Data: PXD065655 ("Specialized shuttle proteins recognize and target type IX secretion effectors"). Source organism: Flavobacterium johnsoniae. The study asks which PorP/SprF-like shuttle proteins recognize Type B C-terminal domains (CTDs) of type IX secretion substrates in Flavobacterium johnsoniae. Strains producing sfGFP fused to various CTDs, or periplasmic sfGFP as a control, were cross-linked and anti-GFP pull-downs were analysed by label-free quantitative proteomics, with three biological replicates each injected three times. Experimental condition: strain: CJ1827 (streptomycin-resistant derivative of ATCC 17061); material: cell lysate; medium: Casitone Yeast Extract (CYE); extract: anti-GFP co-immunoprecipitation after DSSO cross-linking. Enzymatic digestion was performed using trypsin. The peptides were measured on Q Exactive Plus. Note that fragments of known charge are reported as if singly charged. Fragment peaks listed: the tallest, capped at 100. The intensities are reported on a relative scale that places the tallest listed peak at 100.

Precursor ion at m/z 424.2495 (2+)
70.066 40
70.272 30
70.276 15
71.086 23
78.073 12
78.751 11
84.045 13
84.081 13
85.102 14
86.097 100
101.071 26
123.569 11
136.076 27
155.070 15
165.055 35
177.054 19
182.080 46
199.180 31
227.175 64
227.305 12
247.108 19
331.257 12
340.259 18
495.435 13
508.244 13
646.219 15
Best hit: LIIPTQY - 0.80; else another sequence or form - 0.20
Measured neutral mass: 846.484 Da
Interpreted peaks: 86.097 = imm(L/I) | 227.175 = b2 | 182.080 = y1 | 70.066 = imm(P) | 199.180 = a2 | 136.076 = imm(Y) | 101.071 = imm(Q) | 340.259 = b3 | 84.045 = imm(Q-NH3) | 508.244 = y4